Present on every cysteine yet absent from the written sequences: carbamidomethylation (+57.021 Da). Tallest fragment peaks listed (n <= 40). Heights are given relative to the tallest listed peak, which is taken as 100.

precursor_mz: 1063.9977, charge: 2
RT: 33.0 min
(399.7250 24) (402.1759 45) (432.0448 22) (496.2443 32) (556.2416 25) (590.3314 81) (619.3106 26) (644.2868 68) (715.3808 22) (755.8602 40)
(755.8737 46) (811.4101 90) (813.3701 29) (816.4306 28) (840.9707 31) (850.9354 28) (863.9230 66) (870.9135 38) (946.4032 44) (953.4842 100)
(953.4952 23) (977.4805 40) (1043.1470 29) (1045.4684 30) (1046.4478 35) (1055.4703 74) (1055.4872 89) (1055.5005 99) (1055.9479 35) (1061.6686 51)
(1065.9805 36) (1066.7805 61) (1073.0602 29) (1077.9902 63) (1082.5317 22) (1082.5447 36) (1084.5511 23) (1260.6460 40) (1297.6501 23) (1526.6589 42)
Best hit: [Acetyl]-MEVSQQSNVEHTNALQNR - 99%
PTMs: acetylation on the N-terminus | Molecular formula: C85H139N29O33S | Share of listed intensity explained: 24% | Bond coverage: 9 of 17 | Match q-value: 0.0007 | Protein: ECF transporter S component (NEF87_004509, A0ABY6I0J3) | Protein positions: 1-18 | Stretches of unproven order: E2-V3, S4-Q5, Q6-N8, A14-R18
Marked peaks: 715.3808 y6; 816.4306 y7; 953.4952 y8; 1082.5317 y9; 755.8737 y13++; 977.4805 y17++; 402.1759 b3; 946.4032 b8; 1045.4684 b9; 1526.6589 b13; 1055.4872 prec-NH3++

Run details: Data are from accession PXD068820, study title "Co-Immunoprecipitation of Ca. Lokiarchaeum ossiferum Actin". Taxon: Candidatus Lokiarchaeum ossiferum. Conditions of this sample: material: formaldehyde-crosslinked cell lysate; treatment: anti-Lokiactin antibody pull-down; extract: immunoprecipitation, on-bead digest. Proteolysis: trypsin. Mass spectrometer: timsTOF HT.